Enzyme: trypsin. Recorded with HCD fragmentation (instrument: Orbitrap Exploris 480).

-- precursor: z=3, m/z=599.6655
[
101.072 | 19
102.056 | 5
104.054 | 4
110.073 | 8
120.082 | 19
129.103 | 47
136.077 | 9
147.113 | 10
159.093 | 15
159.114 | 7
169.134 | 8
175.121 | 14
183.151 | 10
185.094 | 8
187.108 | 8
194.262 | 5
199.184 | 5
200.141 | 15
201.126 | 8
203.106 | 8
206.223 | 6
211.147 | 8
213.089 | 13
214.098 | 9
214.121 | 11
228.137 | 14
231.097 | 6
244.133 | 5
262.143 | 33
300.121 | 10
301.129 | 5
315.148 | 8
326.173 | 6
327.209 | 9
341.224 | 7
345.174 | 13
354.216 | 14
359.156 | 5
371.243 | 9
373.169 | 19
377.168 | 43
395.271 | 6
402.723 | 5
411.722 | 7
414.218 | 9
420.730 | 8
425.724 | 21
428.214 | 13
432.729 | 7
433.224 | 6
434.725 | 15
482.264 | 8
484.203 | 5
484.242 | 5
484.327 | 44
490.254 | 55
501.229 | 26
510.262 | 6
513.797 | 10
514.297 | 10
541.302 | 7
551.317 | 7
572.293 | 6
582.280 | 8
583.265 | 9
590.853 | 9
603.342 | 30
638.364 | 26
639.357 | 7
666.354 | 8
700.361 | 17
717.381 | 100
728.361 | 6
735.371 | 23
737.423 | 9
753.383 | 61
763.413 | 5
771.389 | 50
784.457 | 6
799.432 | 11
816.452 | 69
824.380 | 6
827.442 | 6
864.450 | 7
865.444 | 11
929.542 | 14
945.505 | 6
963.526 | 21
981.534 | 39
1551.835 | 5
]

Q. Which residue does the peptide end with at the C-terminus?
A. K, lysine.

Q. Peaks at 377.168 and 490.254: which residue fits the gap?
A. With a residue mass of 113.084, leucine or isoleucine (L/I) matches the gap of 113.086.

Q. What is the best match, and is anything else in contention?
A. ETIKPDSPLVNLIDDK
Estimated confidence: near certain
Next best: n/a

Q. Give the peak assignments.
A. y6 (717.381), y7 (816.452), b7-H2O (753.383), y4 (490.254), b7 (771.389), y1-H2O (129.103), y3 (377.168), b9 (981.534), y2 (262.143), y5 (603.342), b9-H2O (963.526), b8-H2O 2+ (425.724), y6-NH3 (700.361), internal NL-CO (200.141), b8 2+ (434.725), internal NL (228.137), y8 (929.542), b2-H2O (213.089), internal KPDS (428.214), internal VN (214.121), y7-NH3 (799.432), y9 2+ isotope (514.297), internal PDS (300.121), internal PL-CO (183.151), y9 2+ (513.797), y1 (147.113), internal SP (185.094), internal PL (211.147), b9-H2O 2+ (482.264), b6-H2O (666.354), a2 (203.106), b5-H2O (551.317), b2 (231.097), b3-H2O (326.173), a1 (102.056), y3-H2O (359.156), y2-H2O (244.133)